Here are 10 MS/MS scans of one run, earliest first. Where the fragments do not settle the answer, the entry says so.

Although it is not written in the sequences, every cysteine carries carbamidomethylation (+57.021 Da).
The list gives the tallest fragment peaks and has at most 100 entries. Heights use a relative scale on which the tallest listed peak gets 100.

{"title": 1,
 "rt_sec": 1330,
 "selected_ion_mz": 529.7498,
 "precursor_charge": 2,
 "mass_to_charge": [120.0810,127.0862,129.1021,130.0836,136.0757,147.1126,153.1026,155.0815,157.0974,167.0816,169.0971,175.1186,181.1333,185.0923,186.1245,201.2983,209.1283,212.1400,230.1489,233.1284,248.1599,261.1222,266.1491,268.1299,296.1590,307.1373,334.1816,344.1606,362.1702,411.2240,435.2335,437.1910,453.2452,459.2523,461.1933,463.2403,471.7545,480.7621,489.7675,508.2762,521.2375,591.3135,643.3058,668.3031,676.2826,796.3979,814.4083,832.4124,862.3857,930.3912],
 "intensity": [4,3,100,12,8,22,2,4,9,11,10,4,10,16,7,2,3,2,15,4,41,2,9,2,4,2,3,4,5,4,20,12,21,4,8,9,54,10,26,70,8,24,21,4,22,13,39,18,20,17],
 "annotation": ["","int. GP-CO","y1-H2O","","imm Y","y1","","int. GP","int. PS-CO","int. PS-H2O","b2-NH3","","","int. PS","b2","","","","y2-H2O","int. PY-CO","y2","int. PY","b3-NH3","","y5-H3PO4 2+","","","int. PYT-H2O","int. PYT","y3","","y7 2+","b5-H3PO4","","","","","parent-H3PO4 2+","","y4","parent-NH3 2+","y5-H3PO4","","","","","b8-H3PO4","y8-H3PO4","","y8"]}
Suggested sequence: KGPST[Phospho]PYTK
Estimated confidence: 0.95
From protein: SWI/SNF complex subunit SMARCC2 (SMARCC2, Q8TAQ2)

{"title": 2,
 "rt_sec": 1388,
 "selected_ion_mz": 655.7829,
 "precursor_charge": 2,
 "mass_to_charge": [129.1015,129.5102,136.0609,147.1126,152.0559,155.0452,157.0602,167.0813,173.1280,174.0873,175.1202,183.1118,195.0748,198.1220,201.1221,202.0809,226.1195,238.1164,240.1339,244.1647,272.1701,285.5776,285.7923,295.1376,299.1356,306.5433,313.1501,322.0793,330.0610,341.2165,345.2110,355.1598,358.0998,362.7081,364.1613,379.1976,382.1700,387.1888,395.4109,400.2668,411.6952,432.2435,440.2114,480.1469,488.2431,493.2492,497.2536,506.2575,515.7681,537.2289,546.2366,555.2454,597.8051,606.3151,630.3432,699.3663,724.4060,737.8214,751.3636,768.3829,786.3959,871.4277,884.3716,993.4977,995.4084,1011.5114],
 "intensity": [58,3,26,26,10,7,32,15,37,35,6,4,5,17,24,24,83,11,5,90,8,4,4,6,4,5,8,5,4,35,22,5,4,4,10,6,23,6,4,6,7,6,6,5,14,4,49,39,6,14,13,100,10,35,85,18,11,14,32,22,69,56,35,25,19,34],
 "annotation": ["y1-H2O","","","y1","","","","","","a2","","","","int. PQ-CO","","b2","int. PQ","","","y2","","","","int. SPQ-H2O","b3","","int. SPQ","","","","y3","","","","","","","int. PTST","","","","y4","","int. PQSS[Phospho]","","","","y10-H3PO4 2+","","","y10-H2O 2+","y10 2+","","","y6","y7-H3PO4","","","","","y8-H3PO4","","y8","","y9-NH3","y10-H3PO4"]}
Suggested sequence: NSPQSS[Phospho]PTSTPK
Estimated confidence: 0.98
From protein: Influenza virus NS1A-binding protein (IVNS1ABP, Q9Y6Y0)

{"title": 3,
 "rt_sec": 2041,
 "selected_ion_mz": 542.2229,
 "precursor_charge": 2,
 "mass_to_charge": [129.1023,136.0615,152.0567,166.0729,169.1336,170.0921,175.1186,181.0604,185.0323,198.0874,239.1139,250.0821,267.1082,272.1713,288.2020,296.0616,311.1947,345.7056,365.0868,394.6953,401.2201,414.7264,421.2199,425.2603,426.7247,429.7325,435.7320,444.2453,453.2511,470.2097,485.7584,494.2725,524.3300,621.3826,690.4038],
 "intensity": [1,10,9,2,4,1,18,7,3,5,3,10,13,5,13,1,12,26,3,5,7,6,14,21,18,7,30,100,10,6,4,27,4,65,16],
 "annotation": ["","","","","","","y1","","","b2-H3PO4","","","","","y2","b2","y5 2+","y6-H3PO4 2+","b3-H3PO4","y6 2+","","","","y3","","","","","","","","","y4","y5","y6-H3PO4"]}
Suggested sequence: S[Phospho]QS[Phospho]PVHLR
Estimated confidence: 0.99
From protein: Msx2-interacting protein (SPEN, Q96T58)

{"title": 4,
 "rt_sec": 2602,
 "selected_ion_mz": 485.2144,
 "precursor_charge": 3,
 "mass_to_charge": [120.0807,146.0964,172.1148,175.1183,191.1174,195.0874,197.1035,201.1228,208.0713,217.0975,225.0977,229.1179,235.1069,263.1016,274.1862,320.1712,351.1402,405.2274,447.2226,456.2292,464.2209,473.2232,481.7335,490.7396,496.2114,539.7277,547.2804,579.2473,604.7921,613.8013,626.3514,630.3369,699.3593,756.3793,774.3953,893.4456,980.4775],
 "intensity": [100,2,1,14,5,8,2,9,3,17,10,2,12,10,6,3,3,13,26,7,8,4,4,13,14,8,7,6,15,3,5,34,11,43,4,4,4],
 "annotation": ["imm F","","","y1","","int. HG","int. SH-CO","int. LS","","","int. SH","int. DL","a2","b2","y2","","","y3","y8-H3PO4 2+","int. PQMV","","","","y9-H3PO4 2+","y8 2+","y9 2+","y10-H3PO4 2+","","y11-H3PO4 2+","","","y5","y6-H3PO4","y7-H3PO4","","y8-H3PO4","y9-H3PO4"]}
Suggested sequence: FDLSHGS[Phospho]PQMVR
Estimated confidence: 0.99
From protein: Kinase suppressor of Ras 1 (KSR1, Q8IVT5)

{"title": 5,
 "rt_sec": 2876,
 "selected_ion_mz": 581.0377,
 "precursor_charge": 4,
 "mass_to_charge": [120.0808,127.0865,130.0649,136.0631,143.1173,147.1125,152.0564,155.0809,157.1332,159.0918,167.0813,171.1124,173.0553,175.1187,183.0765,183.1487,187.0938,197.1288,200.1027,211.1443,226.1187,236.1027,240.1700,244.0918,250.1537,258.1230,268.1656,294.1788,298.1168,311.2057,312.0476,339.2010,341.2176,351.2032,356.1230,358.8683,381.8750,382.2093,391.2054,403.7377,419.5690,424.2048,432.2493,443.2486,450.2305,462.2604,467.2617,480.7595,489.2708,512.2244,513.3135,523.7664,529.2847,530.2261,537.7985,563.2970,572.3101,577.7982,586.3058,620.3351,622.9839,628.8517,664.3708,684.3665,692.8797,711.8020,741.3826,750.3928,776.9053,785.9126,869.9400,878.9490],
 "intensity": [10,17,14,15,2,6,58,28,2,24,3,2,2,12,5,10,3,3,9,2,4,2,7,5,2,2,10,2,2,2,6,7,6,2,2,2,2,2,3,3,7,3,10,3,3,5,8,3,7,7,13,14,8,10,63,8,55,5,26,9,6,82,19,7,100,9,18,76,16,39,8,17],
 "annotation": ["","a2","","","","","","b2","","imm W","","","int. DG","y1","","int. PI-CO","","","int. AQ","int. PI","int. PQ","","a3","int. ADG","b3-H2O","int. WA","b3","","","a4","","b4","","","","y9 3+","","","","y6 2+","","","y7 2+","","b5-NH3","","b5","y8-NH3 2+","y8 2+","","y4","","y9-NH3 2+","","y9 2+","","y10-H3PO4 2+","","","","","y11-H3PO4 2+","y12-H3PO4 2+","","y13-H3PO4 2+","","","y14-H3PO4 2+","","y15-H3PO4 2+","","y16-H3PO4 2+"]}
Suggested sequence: GPIAQWADGAIS[Phospho]PNGHRPQLR
Estimated confidence: 0.99

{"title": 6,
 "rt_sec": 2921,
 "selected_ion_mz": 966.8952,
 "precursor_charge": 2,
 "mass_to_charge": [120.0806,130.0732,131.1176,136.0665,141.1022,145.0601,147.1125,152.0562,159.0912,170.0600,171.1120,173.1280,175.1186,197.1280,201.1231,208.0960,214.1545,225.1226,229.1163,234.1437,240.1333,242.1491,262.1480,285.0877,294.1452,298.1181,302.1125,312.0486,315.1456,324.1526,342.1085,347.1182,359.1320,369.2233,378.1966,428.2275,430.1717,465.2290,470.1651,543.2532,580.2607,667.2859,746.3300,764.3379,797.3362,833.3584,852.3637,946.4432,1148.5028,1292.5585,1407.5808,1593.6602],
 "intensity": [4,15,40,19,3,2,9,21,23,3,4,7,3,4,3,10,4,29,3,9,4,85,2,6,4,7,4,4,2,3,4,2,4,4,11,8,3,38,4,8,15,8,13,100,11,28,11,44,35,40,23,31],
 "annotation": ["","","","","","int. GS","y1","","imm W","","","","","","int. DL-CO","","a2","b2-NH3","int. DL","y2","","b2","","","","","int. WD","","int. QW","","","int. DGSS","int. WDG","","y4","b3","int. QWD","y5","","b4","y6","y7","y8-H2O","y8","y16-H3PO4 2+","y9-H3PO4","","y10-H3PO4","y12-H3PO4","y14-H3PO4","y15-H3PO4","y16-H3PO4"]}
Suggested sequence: LQWDGSSDLS[Phospho]PSDSGSSK
Estimated confidence: 0.99
From protein: Ataxin-7-like protein 3 (ATXN7L3, Q14CW9)

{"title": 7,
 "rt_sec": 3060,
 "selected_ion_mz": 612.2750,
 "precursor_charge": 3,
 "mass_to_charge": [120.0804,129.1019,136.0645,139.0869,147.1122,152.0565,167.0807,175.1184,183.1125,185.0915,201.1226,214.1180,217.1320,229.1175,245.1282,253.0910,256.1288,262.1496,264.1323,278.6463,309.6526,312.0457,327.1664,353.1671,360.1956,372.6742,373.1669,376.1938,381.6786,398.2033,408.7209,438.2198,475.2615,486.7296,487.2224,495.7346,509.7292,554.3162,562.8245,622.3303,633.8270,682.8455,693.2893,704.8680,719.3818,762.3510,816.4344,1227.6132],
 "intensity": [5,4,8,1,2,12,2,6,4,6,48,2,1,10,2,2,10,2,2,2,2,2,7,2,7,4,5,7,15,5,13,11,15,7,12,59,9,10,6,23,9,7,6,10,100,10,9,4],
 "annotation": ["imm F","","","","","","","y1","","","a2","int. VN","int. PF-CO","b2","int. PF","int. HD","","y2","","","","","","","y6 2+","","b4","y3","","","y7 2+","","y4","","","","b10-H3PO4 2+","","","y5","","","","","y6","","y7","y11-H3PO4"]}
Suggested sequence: DLGSHDNLS[Phospho]PPFVNSR
Estimated confidence: 0.98
From protein: Transcription factor 4 (TCF4, P15884)

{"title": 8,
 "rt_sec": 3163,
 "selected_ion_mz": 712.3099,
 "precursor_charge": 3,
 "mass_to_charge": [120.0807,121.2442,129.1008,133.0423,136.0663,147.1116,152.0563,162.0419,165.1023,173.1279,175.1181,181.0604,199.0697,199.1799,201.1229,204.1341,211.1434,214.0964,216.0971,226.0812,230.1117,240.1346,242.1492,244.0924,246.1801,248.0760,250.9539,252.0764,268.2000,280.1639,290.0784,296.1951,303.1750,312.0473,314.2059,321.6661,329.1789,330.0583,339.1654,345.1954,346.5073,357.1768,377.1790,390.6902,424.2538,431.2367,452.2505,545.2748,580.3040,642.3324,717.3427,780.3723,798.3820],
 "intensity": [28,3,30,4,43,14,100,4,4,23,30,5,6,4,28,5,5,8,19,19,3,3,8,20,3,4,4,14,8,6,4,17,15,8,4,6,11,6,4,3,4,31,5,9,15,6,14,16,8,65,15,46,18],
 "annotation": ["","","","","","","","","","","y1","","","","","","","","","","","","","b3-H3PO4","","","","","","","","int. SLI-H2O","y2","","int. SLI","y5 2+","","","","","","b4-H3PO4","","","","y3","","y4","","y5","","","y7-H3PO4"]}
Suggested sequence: S[Phospho]SSLIQLTSQNSS[Phospho]PNQQR
Estimated confidence: 0.20
Competing matches: SSS[Phospho]LIQLTSQNSS[Phospho]PNQQR (prob. 0.15); SSSLIQLTS[Phospho]QNSS[Phospho]PNQQR (prob. 0.15); SS[Phospho]SLIQLTSQNSS[Phospho]PNQQR (prob. 0.15)
These differ only in where the modification sits.

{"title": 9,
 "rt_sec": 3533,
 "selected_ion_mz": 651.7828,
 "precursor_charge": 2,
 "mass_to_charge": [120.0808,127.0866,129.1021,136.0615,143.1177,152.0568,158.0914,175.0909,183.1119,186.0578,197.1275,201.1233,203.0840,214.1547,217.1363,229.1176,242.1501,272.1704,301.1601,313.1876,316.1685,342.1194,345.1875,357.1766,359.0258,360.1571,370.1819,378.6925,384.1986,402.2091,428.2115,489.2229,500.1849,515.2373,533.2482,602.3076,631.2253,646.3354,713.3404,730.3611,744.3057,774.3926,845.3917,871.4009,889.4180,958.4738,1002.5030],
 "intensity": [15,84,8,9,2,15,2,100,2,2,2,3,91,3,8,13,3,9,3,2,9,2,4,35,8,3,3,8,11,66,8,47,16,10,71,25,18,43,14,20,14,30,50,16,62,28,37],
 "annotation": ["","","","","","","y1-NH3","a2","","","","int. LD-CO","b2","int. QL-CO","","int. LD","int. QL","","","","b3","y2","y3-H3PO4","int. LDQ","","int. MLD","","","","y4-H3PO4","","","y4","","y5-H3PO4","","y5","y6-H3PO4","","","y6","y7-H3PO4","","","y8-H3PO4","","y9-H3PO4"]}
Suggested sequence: AMLDQLMGTS[Phospho]R
Estimated confidence: 0.85
Competing matches: AMLDQLMGT[Phospho]SR (prob. 0.10)
These differ only in where the modification sits.
From protein: Putative RNA-binding protein Luc7-like 2 (LUC7L2, Q9Y383)

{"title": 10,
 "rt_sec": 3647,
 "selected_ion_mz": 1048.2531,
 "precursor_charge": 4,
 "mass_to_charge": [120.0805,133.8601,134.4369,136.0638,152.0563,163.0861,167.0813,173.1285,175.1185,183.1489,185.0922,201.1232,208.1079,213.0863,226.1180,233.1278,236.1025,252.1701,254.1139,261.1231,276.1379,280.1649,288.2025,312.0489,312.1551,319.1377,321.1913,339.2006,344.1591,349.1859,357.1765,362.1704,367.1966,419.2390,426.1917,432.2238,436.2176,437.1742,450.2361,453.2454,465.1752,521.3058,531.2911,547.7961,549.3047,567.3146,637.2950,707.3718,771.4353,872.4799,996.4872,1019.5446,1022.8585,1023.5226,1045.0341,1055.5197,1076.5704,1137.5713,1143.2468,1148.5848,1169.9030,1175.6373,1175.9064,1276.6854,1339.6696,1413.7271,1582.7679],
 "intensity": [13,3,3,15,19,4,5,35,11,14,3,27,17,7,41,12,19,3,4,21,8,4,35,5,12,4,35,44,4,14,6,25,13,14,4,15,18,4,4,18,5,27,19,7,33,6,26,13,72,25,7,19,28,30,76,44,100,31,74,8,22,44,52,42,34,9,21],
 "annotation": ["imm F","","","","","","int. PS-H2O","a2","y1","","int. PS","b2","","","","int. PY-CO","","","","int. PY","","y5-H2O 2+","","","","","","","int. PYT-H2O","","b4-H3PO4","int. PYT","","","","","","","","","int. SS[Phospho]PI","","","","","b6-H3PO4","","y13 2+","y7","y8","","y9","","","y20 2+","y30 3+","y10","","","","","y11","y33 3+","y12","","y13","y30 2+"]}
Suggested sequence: TVSS[Phospho]PIPYTPS[Phospho]PSSSRPISPGLSYASHTVGFTPPTSLTR
Estimated confidence: 0.45
Competing matches: TVS[Phospho]SPIPYTPSPSSSRPIS[Phospho]PGLSYASHTVGFTPPTSLTR (prob. 0.15); TVS[Phospho]SPIPYTPS[Phospho]PSSSRPISPGLSYASHTVGFTPPTSLTR (prob. 0.10); TVSSPIPYT[Phospho]PS[Phospho]PSSSRPISPGLSYASHTVGFTPPTSLTR (prob. 0.05)
These differ only in where the modification sits.

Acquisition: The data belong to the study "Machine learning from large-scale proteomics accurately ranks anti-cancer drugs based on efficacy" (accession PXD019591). This sample is of Homo sapiens origin. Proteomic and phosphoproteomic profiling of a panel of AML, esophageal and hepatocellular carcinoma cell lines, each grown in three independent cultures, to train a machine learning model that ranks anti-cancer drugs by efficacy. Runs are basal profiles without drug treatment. Experimental condition: material: cancer cell line. Proteolytic enzyme: trypsin. Analysis was carried out on Q Exactive Plus.